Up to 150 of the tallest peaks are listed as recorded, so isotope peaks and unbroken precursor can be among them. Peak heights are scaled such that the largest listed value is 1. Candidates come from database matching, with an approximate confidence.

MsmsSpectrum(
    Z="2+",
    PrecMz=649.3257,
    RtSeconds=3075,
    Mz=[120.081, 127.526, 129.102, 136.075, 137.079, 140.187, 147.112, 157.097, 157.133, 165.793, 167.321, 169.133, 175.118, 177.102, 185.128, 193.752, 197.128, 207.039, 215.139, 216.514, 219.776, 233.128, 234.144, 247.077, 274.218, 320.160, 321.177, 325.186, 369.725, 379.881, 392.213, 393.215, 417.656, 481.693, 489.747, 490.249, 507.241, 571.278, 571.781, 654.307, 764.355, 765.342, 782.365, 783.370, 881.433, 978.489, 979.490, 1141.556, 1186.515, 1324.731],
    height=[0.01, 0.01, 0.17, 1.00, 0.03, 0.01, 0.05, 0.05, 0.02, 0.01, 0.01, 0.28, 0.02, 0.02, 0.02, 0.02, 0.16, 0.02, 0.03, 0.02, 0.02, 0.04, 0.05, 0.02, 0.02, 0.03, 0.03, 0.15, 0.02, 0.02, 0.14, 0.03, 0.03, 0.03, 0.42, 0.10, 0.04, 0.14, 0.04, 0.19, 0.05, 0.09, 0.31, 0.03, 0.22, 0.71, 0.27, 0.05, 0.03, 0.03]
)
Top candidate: GVYPVQFDASSK [almost certain, 99%]
PTMs: none | Molecular formula: C59H88N14O19 | Mass error: +1.4 ppm | Intensity explained: 91% | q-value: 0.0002 | Protein's organism: Candidatus Thiodictyon | Residues whose order the peaks leave open: G1-V2
What each peak is: y1 147.112; y2 234.144; y3 321.177; y4 392.213; y5 507.241; y6 654.307; y7 782.365; y8 881.433; y9 978.489; y9^2 489.747; y10 1141.556; y10^2 571.278; b2 157.097; b3 320.160; y7-H2O 764.355; y7-NH3 765.342; a2 129.102; internal-PV-CO 169.133; internal-PV 197.128; internal-PVQ 325.186; imm F 120.081; imm Y 136.075; imm Y iso1 137.079; y4 iso1 393.215; y9^2 iso1 490.249; y10^2 iso1 571.781; y7 iso1 783.370; y9 iso1 979.490

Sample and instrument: The sample was obtained from Candidatus Thiodictyon syntrophicum str. Cad16. Sample conditions: strain: Cad16T; genome: GCA_002813775.1; material: cells from in situ dialysis bag culture; medium: autotrophic Pfennig's medium II; setting: Lake Cadagno chemocline, in situ. Proteolysis: trypsin. The peptide ions were fragmented by HCD; the mass spectrometer was Q Exactive.